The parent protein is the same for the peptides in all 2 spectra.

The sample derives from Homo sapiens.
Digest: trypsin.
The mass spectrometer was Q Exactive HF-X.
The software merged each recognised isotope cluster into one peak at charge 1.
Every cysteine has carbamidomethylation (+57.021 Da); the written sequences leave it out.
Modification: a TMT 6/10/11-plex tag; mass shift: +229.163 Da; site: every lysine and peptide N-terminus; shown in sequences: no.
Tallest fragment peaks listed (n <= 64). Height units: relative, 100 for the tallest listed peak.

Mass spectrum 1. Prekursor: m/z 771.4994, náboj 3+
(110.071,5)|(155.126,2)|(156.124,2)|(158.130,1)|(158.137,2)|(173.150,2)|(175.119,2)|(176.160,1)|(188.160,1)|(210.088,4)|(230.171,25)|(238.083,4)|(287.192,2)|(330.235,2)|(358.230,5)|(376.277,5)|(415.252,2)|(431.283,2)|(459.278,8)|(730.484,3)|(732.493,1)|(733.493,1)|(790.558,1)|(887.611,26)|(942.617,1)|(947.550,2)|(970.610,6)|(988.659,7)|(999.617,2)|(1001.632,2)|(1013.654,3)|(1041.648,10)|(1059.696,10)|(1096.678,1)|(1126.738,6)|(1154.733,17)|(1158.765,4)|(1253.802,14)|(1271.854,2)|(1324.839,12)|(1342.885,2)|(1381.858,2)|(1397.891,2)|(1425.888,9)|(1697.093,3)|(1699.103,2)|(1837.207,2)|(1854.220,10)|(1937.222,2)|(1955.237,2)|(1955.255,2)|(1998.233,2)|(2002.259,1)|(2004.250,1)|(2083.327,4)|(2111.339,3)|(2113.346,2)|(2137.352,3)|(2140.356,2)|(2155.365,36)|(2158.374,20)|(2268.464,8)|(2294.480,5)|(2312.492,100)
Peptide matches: {"GATPGKALVATPGKK": "very strong"}
Explained peaks: y1 +K at 376.277, y3 +GK at 790.558, y4 +P at 887.611, y5 +T at 988.659, y6 +A at 1059.696, y7 +V at 1158.765, y8 +L at 1271.854, y9 +A at 1342.885, y12 +PGK at 1854.220, y13 +T at 1955.255, y14^2 +A at 1013.654, b1 +G at 287.192, b2 +A at 358.230, b3 +T at 459.278, b6 +PGK at 970.610, b7 +A at 1041.648, b8 +L at 1154.733, b9 +V at 1253.802, b10 +A at 1324.839, b11 +T at 1425.888, b14 +PGK at 1937.222, y12-17 at 1837.207, a2 at 330.235, a3 at 431.283, a6 at 942.617, a8 at 1126.738, a11 at 1397.891, p at 2312.492, tag ion at 230.171

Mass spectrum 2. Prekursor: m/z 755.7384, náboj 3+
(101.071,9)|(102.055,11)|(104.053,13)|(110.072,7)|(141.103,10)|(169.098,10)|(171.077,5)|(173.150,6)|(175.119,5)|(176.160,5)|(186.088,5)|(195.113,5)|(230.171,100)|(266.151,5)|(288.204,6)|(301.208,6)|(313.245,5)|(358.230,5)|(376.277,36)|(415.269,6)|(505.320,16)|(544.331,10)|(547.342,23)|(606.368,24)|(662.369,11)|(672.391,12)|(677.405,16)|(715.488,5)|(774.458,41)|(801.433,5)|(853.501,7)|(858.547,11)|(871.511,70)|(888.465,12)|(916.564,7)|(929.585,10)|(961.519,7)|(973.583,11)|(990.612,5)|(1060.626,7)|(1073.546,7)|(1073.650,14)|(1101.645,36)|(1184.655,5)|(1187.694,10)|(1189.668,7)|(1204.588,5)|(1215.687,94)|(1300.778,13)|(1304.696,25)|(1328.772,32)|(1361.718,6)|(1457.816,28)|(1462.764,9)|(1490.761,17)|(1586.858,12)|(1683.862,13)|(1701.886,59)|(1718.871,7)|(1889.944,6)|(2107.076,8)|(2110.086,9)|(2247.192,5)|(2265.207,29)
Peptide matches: {"AAKEAMEDGEIDGNK": "very strong"}
Explained peaks: y1 +K at 376.277, y3 +GN at 547.342, y4 +D at 662.369, y7 +GEI at 961.519, b1 +A at 301.208, b4 +AKE at 858.547, b5 +A at 929.585, b6 +M at 1060.626, b7 +E at 1189.668, b8 +D at 1304.696, b9 +G at 1361.718, b10 +E at 1490.761, b12 +ID at 1718.871, b14 +GN at 1889.944, a10 at 1462.764, p at 2265.207, imm E at 102.055, imm M at 104.053, tag ion at 230.171

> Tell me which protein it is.
Nucleolin (NCL, P19338).

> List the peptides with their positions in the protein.
GATPGKALVATPGKK (111-125), AAKEAMEDGEIDGNK (625-639).

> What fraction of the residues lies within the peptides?
A total of 30 of 710 residues (4%).